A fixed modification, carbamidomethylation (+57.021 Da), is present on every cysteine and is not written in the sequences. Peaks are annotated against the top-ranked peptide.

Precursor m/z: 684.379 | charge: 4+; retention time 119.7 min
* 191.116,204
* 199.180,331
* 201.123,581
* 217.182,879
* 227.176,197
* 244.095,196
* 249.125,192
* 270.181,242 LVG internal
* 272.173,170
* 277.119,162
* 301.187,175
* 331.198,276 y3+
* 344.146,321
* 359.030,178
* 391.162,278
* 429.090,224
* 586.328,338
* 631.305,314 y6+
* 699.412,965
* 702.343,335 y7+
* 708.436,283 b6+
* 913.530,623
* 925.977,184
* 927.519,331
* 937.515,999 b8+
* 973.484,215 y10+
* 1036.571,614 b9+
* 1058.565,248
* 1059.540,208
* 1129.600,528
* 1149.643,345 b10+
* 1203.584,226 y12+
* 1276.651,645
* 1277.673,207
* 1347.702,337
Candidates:
- RLPVIENDVLVGLLTEGTIADANPSK: 0.90
Mods: none | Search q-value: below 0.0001 | Observed mass: 2733.487 Da | Stretches of unproven order: R1-E6, N7-D8, V11-L14, T15-E16, G17-I19, D21-N23, P24-K26
Further peaks fit a co-eluting peptide: TVFENIAFAMEVIGEKPR, 3+, precursor 684.36. Ions: b2+ 201.123, y2+ 272.173, y5+ 586.328, y6+ 699.412, y8+ 927.519, y9+ 1058.565, y10+ 1129.600, y12+ 1347.702

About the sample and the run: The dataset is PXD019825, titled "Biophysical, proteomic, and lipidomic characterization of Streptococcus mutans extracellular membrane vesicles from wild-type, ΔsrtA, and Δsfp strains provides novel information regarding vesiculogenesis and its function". The sample was obtained from Streptococcus mutans serotype C. Sample conditions: material: cytoplasmic membrane; medium: Terleckyj defined medium; genotype: sfp deletion. Digestion: trypsin. The instrument used was Q Exactive HF.